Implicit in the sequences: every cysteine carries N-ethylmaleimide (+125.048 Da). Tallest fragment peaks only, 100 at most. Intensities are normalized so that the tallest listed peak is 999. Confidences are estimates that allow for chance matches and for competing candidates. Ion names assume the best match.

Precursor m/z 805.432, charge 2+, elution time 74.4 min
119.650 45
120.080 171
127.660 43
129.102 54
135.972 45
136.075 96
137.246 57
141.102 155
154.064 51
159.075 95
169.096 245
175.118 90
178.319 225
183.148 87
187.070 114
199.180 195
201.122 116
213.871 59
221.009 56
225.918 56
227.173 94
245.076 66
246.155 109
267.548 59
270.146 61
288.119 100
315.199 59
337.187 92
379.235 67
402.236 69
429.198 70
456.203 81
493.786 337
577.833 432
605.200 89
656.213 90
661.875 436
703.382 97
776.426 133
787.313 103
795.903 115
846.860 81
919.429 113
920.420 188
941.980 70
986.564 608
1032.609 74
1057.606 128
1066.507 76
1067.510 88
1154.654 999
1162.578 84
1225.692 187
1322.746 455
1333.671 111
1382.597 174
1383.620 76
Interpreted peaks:
315.199 y3+
402.236 y4+
776.426 y8+
986.564 y10+
493.786 y10++
1057.606 y11+
1154.654 y12+
577.833 y12++
1225.692 y13+
1322.746 y14+
661.875 y14++
187.070 b2+
288.119 b3+
456.203 b5+
129.102 y1-H2O+
201.122 y2-NH3+
703.382 y15-H2O++
159.075 a2+
141.102 int PA-CO
169.096 int PA
270.146 int ATP
337.187 int PAPA
379.235 int PAPL
120.080 immonium F
Best candidate: DATPAPAPLFGGLSPAK
P(correct): 0.99
Molecular formula: C74H116N18O22 | Calculated monoisotopic mass: 1608.8512 Da | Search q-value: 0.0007 | Protein: Uncharacterized protein (FGENESH: predicted gene_5.73, A0A0K3CDJ5) | Organism: Rhodotorula toruloides | Observed mass: 1608.849 Da | Order not shown by the fragments: D1-A2, P8-L9, F10-L13, P15-K17

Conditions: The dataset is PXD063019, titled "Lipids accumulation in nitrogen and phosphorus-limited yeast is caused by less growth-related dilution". The study covers Yarrowia lipolytica and Rhodotorula toruloides. Experimental condition: strain: IFO0880; material: cells; method: label-free data-dependent acquisition, Orbitrap Fusion Lumos. Peptides were generated by digestion with trypsin. Fragmentation technique: HCD.